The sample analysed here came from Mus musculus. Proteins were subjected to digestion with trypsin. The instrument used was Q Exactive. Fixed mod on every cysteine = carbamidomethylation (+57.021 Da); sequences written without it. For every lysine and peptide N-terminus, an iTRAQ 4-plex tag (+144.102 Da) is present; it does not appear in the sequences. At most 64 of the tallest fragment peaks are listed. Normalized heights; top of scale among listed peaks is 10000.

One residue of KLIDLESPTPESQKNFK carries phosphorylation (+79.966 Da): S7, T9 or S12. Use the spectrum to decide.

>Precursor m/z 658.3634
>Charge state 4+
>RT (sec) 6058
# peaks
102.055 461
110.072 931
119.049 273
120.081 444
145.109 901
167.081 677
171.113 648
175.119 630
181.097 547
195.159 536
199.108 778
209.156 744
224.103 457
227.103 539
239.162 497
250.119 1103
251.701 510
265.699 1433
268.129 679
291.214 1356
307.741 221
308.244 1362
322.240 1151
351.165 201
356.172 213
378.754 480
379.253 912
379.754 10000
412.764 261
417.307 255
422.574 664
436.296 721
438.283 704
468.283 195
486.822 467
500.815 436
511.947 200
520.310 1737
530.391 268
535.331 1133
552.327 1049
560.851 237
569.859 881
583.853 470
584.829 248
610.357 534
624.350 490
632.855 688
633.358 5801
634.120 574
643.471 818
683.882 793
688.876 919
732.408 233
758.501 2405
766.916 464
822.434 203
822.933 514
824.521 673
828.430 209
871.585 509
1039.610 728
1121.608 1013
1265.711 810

The site is S7, that is, KLIDLES[Phospho]PTPESQKNFK. A fit to y9 2+ at 683.882 and y10 2+ at 732.408 is obtained with S7 and not with T9. There is a fit between y6 2+ at 520.310, y8 2+ at 633.358 and y8 at 1265.711 and S7, and none between y6 2+ at 520.310, y8 2+ at 633.358 and y8 at 1265.711 and S12.

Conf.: 0.99
Fragment ions: {"imm E": 102.055, "imm F": 120.081, "whole tag": 145.109, "PT-CO internal": 171.113, "PT-H2O internal": 181.097, "PT internal": 199.108, "b1 2+": 209.156, "PE internal": 227.103, "b2 2+": 265.699, "y1": 291.214, "b3 2+": 322.240, "b4 2+": 379.754, "y4 2+": 412.764, "b1": 417.307, "y8 3+": 422.574, "b5 2+": 436.296, "y2": 438.283, "y5-NH3 2+": 468.283, "b6 2+": 500.815, "y6 2+": 520.310, "b2": 530.391, "b7-H3PO4 2+": 535.331, "y3": 552.327, "b8-H3PO4 2+": 583.853, "y7 2+": 584.829, "y8-H2O 2+": 624.350, "y8 2+": 633.358, "b3": 643.471, "y9 2+": 683.882, "y10 2+": 732.408, "b4": 758.501, "y11-H3PO4 2+": 766.916, "y4": 824.521, "PESQKN internal": 828.430, "b5": 871.585, "y6": 1039.610, "y8": 1265.711}